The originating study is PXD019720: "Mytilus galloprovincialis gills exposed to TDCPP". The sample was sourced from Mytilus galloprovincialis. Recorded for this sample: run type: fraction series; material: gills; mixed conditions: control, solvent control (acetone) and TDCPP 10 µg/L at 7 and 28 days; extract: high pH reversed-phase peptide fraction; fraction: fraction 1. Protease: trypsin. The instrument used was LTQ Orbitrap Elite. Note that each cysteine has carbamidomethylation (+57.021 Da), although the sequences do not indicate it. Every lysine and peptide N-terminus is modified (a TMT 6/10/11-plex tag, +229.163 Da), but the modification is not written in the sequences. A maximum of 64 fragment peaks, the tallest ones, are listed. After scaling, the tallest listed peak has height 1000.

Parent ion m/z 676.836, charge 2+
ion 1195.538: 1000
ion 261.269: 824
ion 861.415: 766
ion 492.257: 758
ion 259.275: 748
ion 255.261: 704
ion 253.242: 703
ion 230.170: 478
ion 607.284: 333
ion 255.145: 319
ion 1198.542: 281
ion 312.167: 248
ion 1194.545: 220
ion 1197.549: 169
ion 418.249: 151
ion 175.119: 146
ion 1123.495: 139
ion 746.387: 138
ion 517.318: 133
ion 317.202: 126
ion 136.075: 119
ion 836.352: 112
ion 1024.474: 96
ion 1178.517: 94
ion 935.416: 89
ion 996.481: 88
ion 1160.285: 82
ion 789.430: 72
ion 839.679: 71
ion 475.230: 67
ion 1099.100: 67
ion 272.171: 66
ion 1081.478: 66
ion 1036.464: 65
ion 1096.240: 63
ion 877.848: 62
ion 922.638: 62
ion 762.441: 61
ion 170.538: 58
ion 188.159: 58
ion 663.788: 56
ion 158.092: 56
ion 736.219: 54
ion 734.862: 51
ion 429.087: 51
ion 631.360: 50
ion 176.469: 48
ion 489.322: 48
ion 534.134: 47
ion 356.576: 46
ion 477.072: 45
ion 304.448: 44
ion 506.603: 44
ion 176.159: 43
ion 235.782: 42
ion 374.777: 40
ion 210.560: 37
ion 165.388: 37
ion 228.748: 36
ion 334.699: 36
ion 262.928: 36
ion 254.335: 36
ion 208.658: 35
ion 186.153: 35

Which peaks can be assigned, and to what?
m/z 136.075: immonium Y
m/z 158.092: y1-17
m/z 175.119: y1
m/z 230.170: intact tag
m/z 255.145: y2-17
m/z 272.171: y2
m/z 312.167: y3-17
m/z 317.202: b1
m/z 418.249: b2
m/z 475.230: y4-17
m/z 489.322: a3
m/z 492.257: y4
m/z 517.318: b3
m/z 607.284: y5
m/z 631.360: b4
m/z 746.387: b5
m/z 836.352: y7
m/z 861.415: b6
m/z 935.416: y8
m/z 996.481: a7
m/z 1024.474: b7
m/z 1036.464: y9

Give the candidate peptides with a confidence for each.
STVNDDYGPR (prob. 0.99)

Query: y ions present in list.
y1, y2, y4, y5, y7, y8 and y9.

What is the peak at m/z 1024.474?
Identity of m/z 1024.474: b7 - the first 7 residues (STVNDDY), charge 1+.